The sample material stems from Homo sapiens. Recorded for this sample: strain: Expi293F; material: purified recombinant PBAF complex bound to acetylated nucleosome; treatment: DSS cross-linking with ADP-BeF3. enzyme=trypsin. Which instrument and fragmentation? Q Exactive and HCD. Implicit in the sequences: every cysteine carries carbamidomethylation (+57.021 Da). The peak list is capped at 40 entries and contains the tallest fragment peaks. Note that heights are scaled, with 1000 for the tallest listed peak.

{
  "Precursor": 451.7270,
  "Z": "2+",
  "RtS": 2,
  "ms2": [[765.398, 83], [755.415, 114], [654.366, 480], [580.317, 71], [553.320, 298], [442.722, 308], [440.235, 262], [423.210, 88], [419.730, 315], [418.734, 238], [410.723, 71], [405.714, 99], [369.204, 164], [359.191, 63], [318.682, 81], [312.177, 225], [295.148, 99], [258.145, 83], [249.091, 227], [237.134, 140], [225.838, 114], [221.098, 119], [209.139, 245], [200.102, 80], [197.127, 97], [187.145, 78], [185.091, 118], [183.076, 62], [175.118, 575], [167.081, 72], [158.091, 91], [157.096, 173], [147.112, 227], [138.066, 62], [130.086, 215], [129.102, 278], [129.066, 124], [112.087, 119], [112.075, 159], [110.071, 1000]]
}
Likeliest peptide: M(+15.99)TTLQHR (0.99)
Formula: C36H63N13O12S
Theoretical neutral mass: 901.4440 Da
Bonds covered: 6 of 6
Taxon: Homo sapiens
Observed mass: 901.439 Da
Residues the ladder does not order: none
Assigned peaks: 110.071 [H immonium], 112.087 [R-17 immonium], 158.091 [y1-17], 175.118 [y1], 185.091 [b2-64], 221.098 [a2], 249.091 [b2], 295.148 [y2-17], 312.177 [y2], 318.682 [y5-18^2+], 369.204 [y6-18^2+], 419.730 [p-64^2+], 423.210 [y3-17], 440.235 [y3], 442.722 [p-18^2+], 553.320 [y4], 654.366 [y5], 755.415 [y6]